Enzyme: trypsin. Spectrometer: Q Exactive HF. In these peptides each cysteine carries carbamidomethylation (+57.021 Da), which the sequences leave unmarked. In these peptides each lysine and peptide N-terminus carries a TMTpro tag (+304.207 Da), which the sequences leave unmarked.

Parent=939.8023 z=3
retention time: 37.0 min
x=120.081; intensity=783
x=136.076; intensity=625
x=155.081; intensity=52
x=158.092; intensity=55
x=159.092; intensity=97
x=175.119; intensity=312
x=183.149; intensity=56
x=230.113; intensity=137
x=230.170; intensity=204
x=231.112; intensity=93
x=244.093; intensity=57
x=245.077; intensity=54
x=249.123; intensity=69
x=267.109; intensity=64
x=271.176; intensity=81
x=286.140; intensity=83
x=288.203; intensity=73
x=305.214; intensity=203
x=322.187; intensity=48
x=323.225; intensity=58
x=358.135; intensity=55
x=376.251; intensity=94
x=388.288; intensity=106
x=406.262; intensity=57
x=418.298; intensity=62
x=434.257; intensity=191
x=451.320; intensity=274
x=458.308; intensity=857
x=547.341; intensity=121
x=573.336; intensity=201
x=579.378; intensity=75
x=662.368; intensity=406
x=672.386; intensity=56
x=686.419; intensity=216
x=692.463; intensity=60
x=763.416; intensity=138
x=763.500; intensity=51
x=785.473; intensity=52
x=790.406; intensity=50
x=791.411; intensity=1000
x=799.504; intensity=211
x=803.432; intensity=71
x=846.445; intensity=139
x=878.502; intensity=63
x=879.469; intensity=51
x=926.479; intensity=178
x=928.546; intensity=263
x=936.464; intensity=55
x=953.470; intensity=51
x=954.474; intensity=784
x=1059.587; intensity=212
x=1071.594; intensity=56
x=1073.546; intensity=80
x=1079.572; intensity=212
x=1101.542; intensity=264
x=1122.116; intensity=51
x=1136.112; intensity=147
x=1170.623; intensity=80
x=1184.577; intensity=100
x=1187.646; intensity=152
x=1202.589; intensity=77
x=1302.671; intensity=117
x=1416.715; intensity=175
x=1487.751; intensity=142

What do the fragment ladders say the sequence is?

At charge 3+, a precursor m/z of 939.8023 gives a neutral mass of 2816.385 Da.

The y series goes from the C-terminus, and its starting value is water plus a proton (19.018):
y1 175.119: +156.101 = R
y2 288.203: +113.084 = L/I
y4 458.308: +170.105 = perhaps A + V, or G + L/I (order unknown)
y5 573.336: +115.028 = D
y6 686.419: +113.083 = L/I
y7 799.504: +113.085 = L/I
y8 928.546: +129.042 = E
y9 1059.587: +131.041 = M
y10 1187.646: +128.059 = Q
y11 1302.671: +115.025 = D
y12 1416.715: +114.044 = N
y13 1487.751: +71.036 = A
From the final y ion to the whole peptide (MH+): 1329.64 = an unread stretch

With a proton (1.007) as the starting point, the b ladder from the N-terminus reads:
b1 434.257: +433.250 = E with the terminal +304.21
b2 547.341: +113.084 = L/I
b3 662.368: +115.027 = D
b4 791.411: +129.043 = E
b5 954.474: +163.063 = Y
b6 1101.542: +147.068 = F
b7 1202.589: +101.047 = T

Given the precursor mass, the b ion at 1202.589 and the y ion at 1487.751 break bonds that are 128.06 apart: Q

Sequence with mass gaps: ELDEYFTQANDQMELLD[gap 170.105]LR. Read L as L or I.

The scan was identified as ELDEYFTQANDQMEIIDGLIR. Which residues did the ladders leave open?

GL weighs 170.106, for the gap of 170.105.
Its calculated mass is 2816.386 Da, and the precursor gives 2816.385.

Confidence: high, 99%
Peak annotations: immonium F 120.081; immonium Y 136.076; y1-NH3 158.092; y1 175.119; int. TQ 230.113; int. FT-H2O 231.112; int. DQ 244.093; int. DE 245.077; int. FT 249.123; y2-NH3 271.176; int. IDG 286.140; y2 288.203; intact tag 305.214; int. NDQ 358.135; a1 406.262; b1 434.257; y4 458.308; b2 547.341; y5 573.336; b3 662.368; y6 686.419; a4 763.416; b4 791.411; y7 799.504; a5 926.479; y8 928.546; b5-H2O 936.464; b5 954.474; y9 1059.587; a6 1073.546; b6 1101.542; y10-NH3 1170.623; b7-H2O 1184.577; y10 1187.646; b7 1202.589; y11 1302.671; y12 1416.715; y13 1487.751